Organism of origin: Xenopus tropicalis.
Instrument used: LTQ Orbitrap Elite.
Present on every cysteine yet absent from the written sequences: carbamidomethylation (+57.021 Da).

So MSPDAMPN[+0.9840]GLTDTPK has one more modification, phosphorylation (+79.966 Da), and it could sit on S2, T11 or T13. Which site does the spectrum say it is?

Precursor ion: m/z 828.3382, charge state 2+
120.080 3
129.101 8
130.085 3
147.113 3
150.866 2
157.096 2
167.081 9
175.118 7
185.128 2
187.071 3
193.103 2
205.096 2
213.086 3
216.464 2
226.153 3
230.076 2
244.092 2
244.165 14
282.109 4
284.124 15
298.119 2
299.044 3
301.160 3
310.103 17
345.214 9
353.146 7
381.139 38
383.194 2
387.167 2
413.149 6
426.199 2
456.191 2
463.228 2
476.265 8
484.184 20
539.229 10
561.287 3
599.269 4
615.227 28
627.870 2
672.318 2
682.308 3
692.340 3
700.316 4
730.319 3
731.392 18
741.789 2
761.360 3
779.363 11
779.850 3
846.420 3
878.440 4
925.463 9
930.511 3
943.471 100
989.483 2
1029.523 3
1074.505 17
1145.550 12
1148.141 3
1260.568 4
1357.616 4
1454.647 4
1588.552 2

y7 at 731.392, y9 at 943.471 and y10 at 1074.505 will fit S2 but will not fit T11. y7 at 731.392, y9 at 943.471 and y10 at 1074.505: consistent with S2, not with T13. The location is S2: MS[+79.9663]PDAMPN[+0.9840]GLTDTPK.

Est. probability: 0.99
Fragment matches: y1-H2O (129.10), y1-NH3 (130.09), y1 (147.11), internal DA (187.07), internal PD (213.09), y2-H2O (226.15), y2 (244.17), internal PDA (284.12), b3-H3PO4 (298.12), b2 (299.04), y3 (345.21), internal PN[+0.9840]GL (383.19), b4-H3PO4 (413.15), y9-H2O(2+) (463.23), b5-H3PO4 (484.18), y5 (561.29), internal PN[+0.9840]GLTD (599.27), b6-H3PO4 (615.23), y7 (731.39), y8 (846.42), y9-H2O (925.46), y9 (943.47), y10 (1074.51), y11 (1145.55), y12 (1260.57), y13 (1357.62)